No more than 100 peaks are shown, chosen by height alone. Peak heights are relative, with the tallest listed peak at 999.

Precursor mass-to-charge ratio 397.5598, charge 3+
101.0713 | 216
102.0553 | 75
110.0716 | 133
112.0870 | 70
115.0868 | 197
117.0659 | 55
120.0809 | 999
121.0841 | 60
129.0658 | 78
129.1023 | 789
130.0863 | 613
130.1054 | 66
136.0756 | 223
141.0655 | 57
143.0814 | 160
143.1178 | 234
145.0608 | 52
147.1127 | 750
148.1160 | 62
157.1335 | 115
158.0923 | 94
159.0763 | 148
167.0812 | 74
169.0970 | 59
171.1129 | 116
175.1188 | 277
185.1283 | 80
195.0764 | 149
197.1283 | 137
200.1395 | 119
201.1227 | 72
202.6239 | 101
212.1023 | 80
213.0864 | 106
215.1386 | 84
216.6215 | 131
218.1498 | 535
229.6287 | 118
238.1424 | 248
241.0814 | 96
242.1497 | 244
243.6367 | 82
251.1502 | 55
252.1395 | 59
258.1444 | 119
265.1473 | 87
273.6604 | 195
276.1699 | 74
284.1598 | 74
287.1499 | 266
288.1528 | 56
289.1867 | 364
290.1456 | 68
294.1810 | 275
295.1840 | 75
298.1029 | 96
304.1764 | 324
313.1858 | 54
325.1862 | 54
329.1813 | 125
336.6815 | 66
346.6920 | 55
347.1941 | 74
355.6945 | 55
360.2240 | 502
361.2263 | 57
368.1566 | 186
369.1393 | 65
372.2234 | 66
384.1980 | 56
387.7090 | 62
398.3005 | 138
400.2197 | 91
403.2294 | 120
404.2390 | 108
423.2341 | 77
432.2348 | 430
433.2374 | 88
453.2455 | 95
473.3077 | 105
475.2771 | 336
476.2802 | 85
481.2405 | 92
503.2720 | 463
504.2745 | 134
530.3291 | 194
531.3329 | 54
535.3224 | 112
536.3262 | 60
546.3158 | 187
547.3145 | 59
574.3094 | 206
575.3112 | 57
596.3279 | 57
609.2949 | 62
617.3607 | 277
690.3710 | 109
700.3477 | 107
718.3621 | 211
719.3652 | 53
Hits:
* FRQAASGLAAAK - 99%
Chemical formula: C52H87N17O15
Calculated monoisotopic mass: 1189.6568 Da
Mass error: +0.7 ppm
Bonds covered: 10 of 11
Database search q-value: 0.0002
Measured neutral mass: 1189.658 Da
Stretches of unproven order: F1-R2
Labelled peaks:
ion	m/z
imm Q	101.0713
imm R-NH3	112.0870
int(AA-CO)	115.0868
int(SG-CO)	117.0659
imm F	120.0809
imm F isotope	121.0841
y(1)-H2O	129.1023
y(1)-NH3	130.0863
y(1)-H2O isotope	130.1054
int(AS-H2O)	141.0655
int(AA)	143.0814
int(GL-CO)	143.1178
int(SG)	145.0608
y(1)	147.1127
y(1) isotope	148.1160
int(LA-CO)	157.1335
int(AS)	159.0763
int(GL)	171.1129
int(LA)	185.1283
y(2)-H2O	200.1395
y(2)-NH3	201.1227
b(3)^2+	216.6215
y(2)	218.1498
int(GLA)	242.1497
b(4)^2+	252.1395
int(SGL)	258.1444
b(2)-NH3	287.1499
b(2)-NH3 isotope	288.1528
y(3)	289.1867
b(2)	304.1764
int(GLAA)	313.1858
int(ASGL)	329.1813
y(4)	360.2240
y(4) isotope	361.2263
a(3)	404.2390
b(3)	432.2348
b(3) isotope	433.2374
y(5)	473.3077
a(4)	475.2771
a(4) isotope	476.2802
b(4)	503.2720
b(4) isotope	504.2745
y(6)	530.3291
y(6) isotope	531.3329
a(5)	546.3158
a(5) isotope	547.3145
b(5)	574.3094
b(5) isotope	575.3112
y(7)	617.3607
a(7)	690.3710
b(7)-H2O	700.3477
b(7)	718.3621
b(7) isotope	719.3652

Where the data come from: Organism: Synechococcus elongatus PCC 7942 = FACHB-805. Recorded for this sample: strain: PCC 7942; material: isolated thylakoid membranes; genotype: wild type; medium: BG11; treatment: growth light (40 µmol photons m-2 s-1); time: 14 days. Digestion was done with trypsin. Instrument: Q Exactive.